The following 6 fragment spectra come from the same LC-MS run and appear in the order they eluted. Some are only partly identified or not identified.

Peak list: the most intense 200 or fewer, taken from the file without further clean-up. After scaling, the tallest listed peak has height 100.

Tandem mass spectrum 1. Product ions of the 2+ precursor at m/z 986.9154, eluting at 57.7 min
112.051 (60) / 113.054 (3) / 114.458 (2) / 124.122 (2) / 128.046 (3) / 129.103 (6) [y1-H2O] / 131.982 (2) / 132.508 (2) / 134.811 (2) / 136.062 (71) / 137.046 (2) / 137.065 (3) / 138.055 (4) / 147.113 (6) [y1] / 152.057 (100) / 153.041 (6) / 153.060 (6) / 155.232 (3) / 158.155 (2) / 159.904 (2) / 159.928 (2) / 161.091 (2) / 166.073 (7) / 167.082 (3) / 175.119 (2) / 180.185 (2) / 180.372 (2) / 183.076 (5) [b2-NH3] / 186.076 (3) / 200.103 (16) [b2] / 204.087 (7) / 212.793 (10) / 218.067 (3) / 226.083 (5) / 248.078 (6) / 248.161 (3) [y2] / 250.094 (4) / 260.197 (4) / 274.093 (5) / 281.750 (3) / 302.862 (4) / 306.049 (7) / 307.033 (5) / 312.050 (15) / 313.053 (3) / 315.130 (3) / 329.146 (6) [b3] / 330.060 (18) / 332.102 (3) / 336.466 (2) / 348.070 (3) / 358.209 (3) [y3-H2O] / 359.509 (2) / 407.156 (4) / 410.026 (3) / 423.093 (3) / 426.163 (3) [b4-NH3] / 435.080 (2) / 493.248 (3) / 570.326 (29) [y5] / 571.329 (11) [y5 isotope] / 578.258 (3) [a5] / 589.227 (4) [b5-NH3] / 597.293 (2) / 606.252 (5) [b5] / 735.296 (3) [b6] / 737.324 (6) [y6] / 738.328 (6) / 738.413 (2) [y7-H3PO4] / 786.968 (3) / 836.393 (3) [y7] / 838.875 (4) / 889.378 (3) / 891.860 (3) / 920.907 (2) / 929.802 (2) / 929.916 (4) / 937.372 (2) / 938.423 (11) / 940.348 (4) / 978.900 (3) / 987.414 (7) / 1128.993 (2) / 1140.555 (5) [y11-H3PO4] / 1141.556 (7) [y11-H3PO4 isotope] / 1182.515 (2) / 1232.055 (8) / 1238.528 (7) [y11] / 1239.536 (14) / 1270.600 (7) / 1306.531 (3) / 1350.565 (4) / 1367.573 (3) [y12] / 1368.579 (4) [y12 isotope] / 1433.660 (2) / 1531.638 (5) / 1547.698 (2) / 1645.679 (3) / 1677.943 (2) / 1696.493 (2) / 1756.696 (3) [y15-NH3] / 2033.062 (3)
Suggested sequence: AQENYEGSEEVS(ph)PPQTK - 99%
Matched intensity: 21%
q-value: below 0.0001
Residues the ladder does not order: A1-Q2, N4-Y5, G7-E10, P13-Q15

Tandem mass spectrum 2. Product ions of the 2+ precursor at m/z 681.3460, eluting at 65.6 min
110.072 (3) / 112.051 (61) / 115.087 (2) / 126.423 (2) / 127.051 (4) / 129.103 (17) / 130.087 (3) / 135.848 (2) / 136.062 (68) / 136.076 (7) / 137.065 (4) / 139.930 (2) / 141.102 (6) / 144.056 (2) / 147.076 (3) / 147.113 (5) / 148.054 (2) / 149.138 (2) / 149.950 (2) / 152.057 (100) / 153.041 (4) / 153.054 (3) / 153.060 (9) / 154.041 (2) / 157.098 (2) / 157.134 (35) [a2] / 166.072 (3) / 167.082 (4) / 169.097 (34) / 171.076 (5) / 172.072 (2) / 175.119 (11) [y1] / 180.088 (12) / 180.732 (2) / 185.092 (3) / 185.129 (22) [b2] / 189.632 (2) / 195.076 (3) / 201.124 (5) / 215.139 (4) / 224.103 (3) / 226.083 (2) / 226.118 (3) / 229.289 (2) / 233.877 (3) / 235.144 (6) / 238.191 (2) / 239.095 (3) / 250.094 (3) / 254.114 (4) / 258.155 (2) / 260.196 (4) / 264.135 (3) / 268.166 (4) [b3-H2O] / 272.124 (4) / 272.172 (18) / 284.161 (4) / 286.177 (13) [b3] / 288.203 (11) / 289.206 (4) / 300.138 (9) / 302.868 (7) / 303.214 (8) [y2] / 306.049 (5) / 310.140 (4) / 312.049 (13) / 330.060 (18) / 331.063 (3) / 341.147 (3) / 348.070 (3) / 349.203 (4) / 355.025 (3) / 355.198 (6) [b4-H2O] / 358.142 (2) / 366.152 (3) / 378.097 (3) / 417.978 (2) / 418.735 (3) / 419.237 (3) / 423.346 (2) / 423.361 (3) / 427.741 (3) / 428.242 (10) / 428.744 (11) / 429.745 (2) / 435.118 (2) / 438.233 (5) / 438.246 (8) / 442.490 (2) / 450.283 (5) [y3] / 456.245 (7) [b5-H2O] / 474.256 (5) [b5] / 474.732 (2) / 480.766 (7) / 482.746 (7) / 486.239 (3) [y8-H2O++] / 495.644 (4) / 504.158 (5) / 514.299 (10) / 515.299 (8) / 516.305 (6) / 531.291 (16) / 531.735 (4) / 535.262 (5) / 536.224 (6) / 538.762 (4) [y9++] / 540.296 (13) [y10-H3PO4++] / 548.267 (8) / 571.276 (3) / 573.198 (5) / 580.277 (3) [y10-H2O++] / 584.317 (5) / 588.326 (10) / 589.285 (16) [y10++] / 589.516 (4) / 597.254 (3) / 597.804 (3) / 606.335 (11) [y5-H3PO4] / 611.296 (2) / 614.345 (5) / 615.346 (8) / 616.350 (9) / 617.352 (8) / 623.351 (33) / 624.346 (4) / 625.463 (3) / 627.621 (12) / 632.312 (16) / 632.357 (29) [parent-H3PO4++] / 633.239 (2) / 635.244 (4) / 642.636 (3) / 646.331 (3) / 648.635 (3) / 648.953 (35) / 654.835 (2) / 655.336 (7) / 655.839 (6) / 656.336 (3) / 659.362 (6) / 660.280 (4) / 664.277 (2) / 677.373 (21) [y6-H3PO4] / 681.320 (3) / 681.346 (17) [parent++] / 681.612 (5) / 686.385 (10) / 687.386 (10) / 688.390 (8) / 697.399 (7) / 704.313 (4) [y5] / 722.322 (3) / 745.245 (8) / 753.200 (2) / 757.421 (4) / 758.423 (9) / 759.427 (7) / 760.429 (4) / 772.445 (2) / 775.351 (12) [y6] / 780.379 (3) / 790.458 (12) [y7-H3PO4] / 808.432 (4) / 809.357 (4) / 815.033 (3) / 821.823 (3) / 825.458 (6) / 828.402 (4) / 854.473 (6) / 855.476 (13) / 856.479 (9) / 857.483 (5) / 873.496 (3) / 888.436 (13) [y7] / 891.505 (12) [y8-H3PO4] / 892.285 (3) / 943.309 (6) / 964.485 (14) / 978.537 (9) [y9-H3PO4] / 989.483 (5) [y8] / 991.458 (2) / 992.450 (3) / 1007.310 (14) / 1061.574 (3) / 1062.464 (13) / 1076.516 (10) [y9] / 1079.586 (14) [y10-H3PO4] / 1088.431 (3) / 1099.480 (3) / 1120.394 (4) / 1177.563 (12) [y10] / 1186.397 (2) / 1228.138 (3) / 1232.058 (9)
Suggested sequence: AITSTLASS(ph)FKR - 55%; or AITSTLAS(ph)SFKR - 45%
The doubt is over which residue is modified.

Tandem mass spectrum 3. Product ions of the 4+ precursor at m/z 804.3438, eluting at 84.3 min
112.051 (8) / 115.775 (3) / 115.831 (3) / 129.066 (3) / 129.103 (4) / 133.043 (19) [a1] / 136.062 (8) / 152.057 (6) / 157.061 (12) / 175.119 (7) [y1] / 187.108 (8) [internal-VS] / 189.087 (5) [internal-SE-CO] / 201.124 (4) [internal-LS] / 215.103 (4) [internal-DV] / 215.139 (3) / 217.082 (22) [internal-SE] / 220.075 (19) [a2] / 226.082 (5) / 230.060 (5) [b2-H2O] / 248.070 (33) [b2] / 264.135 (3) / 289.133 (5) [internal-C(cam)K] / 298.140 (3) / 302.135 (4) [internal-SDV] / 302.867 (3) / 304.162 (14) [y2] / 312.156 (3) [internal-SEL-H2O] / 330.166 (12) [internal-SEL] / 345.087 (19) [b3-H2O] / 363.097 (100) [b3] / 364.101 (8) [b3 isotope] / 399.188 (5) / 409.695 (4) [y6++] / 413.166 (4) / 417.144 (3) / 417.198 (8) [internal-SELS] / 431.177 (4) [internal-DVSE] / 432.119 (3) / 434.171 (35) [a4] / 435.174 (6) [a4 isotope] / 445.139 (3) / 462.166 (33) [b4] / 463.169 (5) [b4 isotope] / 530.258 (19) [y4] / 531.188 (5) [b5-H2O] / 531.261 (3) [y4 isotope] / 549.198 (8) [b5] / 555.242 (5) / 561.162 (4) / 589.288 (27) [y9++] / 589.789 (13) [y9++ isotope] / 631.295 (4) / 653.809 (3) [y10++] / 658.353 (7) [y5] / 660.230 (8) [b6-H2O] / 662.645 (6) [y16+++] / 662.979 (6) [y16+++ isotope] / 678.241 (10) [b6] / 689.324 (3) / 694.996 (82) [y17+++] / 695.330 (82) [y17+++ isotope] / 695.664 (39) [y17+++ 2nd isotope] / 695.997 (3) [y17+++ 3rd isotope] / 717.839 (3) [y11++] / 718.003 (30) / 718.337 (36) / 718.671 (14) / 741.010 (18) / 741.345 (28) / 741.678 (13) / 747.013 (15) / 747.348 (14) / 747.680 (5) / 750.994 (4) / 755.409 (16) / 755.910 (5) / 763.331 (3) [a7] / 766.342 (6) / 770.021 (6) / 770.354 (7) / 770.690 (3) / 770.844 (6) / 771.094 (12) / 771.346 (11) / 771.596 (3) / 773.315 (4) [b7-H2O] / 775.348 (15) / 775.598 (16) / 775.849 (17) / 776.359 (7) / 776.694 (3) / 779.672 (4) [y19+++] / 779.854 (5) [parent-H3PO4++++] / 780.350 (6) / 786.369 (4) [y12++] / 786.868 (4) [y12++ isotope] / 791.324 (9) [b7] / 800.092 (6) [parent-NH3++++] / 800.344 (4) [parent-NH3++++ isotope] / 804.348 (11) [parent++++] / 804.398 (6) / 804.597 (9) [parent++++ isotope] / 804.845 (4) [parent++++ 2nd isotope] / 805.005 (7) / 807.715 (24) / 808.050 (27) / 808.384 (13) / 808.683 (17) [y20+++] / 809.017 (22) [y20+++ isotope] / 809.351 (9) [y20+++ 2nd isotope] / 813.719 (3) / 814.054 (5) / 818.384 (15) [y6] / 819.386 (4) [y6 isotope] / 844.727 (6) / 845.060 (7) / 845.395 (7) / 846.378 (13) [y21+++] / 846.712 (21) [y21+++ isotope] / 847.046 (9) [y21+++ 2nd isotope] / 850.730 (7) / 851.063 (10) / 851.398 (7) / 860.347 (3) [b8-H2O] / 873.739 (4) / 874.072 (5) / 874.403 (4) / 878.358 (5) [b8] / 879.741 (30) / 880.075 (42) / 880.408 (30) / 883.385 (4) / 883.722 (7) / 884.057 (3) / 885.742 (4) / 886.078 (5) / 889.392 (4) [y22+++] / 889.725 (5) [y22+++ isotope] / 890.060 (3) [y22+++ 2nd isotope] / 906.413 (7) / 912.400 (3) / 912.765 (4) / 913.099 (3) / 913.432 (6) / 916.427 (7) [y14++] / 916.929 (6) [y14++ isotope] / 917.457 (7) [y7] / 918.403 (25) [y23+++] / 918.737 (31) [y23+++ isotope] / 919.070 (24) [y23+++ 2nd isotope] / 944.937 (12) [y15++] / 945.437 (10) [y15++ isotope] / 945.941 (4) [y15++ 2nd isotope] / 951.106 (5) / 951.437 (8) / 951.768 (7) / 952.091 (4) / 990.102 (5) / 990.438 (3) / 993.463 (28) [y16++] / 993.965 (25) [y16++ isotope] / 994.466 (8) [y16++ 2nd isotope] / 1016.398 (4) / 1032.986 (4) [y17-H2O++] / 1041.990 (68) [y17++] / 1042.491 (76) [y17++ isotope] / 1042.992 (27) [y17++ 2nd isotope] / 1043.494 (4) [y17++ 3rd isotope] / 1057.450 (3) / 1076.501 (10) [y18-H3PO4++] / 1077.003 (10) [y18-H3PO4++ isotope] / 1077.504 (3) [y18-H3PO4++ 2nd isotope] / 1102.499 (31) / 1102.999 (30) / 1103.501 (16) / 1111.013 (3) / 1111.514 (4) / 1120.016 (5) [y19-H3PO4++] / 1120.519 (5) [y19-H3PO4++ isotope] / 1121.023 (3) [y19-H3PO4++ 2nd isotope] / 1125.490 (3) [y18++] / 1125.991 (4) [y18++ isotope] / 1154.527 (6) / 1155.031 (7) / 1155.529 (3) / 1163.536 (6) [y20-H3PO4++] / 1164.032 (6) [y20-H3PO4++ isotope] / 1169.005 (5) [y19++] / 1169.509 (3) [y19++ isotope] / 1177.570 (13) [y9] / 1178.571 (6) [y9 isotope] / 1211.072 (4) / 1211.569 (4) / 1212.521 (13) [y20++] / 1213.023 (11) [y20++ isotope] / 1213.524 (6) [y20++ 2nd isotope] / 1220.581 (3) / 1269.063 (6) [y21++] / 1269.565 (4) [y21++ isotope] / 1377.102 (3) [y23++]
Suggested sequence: C(cam)SDVSELSSS(ph)PPGPYHQEPYVC(cam)KPEER - 98%
Matched intensity: 62%
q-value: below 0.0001
Residues the ladder does not order: C1-S2, P14-Y15, P19-Y20, P24-E25

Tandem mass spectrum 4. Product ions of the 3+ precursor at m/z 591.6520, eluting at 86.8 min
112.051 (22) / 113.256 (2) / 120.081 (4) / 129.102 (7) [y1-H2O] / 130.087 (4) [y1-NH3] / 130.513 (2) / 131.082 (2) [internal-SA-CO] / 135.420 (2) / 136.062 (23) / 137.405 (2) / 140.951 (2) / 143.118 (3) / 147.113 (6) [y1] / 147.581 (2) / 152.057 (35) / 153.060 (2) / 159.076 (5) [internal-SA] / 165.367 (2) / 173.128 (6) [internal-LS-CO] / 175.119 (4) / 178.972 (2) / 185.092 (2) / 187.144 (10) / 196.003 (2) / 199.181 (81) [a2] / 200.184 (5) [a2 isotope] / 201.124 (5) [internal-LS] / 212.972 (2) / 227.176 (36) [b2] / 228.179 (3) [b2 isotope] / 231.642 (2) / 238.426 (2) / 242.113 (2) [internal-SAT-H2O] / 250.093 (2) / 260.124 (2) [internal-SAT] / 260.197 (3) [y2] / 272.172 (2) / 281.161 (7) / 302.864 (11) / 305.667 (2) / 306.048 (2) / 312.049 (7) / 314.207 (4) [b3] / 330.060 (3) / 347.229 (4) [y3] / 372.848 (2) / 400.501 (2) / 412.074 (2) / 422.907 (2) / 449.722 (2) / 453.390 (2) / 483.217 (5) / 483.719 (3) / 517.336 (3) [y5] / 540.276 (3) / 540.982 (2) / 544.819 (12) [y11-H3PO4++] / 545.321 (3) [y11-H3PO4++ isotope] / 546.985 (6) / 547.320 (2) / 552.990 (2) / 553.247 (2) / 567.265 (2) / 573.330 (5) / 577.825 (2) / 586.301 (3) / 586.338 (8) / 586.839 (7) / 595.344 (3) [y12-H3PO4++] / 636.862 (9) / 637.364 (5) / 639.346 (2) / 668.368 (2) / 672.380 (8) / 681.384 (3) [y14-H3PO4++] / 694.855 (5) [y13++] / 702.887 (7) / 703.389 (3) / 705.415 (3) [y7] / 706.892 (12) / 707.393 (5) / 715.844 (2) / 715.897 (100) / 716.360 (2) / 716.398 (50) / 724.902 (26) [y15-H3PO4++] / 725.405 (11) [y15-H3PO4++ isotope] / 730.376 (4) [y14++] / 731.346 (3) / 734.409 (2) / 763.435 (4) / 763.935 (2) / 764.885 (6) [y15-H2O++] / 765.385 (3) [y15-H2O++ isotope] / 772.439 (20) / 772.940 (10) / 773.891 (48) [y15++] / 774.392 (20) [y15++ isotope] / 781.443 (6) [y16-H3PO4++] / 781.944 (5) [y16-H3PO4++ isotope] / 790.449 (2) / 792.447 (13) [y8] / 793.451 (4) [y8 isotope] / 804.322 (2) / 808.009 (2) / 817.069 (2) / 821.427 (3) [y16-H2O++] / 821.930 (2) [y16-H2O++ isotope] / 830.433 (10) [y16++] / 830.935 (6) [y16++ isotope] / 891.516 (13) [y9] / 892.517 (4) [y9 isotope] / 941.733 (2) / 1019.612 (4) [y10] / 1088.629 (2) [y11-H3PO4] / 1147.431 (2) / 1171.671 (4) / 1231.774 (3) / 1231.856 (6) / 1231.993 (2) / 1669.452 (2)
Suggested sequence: ILSATTS(ph)KVSSTGLSLK - 95%
Matched intensity: 44%
Residues the ladder does not order: T5-S7, S11-T12, G13-L14

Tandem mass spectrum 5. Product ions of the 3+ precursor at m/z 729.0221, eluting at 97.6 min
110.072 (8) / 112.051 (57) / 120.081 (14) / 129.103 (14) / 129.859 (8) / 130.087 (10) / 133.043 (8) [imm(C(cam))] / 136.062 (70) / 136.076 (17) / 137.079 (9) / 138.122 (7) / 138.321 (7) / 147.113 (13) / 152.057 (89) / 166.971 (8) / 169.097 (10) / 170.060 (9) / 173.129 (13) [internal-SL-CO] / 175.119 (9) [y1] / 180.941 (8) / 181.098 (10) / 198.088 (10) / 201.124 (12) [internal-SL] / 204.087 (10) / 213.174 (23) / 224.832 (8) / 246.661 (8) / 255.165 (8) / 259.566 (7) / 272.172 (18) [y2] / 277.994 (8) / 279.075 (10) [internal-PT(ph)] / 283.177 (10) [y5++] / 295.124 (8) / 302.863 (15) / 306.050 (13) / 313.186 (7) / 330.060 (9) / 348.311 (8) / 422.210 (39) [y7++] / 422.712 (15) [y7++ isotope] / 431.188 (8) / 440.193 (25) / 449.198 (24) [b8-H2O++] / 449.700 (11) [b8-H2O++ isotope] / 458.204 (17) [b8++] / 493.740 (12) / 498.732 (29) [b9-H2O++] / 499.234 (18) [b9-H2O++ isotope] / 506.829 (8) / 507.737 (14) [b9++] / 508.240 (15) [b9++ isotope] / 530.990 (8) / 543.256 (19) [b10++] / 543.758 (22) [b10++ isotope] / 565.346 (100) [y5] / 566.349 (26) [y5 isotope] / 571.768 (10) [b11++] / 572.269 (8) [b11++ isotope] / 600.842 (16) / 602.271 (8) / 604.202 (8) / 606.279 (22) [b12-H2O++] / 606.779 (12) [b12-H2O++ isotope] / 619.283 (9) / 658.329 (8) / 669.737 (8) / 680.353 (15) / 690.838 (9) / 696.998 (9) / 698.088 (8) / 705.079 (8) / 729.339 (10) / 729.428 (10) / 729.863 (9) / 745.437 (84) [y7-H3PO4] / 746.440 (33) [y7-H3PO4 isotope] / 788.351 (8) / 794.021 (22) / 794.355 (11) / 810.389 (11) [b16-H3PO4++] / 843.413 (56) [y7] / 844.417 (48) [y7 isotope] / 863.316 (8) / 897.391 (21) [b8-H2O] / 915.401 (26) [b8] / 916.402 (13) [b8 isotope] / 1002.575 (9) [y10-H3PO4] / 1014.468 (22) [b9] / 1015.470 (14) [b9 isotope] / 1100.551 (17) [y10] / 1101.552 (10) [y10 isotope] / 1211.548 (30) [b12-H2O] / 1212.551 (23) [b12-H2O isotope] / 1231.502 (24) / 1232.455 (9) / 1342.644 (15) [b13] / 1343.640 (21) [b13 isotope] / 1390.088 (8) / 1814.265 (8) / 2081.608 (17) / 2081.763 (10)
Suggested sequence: RPTC(cam)PDTSVAGSLPT(ph)PPVPR - 90%
Matched intensity: 53%
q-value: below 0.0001
Residues the ladder does not order: R1-S8, S12-L13, P14-T15, P16-V18

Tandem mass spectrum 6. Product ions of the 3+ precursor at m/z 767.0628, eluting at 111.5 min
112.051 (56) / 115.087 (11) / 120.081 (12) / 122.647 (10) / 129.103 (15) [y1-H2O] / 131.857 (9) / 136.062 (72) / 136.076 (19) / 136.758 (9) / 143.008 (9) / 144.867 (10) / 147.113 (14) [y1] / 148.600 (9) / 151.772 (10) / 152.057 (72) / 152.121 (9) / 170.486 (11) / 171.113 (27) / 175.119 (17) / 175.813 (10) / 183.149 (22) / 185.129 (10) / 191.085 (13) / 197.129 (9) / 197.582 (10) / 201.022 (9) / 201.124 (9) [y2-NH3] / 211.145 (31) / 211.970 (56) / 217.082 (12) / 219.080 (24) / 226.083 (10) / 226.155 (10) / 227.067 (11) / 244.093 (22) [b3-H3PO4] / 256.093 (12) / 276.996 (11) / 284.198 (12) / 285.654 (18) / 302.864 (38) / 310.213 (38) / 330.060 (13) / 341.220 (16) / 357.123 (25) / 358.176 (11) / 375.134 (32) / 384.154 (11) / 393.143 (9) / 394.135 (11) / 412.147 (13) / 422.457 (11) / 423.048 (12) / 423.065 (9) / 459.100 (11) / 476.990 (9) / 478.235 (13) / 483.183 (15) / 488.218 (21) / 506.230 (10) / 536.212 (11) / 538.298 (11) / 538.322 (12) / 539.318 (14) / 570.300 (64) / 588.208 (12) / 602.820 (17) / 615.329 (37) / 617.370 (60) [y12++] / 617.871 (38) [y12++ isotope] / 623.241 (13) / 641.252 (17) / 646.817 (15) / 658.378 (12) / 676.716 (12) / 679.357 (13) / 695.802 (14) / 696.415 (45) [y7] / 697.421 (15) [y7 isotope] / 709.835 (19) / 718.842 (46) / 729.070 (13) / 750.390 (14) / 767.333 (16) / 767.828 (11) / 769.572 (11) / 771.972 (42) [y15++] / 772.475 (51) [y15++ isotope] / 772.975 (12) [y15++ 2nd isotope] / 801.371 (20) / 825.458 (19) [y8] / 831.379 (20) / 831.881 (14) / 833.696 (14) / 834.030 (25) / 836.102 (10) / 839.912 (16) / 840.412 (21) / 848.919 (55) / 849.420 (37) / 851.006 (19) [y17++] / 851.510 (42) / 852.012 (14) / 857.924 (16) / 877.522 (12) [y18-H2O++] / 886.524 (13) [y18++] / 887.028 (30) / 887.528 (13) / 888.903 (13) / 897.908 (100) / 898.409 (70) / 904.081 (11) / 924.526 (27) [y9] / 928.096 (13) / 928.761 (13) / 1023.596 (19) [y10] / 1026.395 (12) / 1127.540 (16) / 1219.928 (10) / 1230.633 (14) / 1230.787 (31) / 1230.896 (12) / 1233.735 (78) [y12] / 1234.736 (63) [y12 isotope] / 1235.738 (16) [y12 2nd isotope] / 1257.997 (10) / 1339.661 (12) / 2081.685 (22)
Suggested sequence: SS(ph)SGEAGTPLVPIVVEPARPGAK - 35%; or S(ph)SSGEAGTPLVPIVVEPARPGAK - 35%; or SSS(ph)GEAGTPLVPIVVEPARPGAK - 15%
The doubt is over which residue is modified.

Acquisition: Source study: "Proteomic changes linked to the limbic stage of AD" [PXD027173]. Species: Homo sapiens. The sample was digested using trypsin. Data were collected with HCD fragmentation on Q Exactive HF.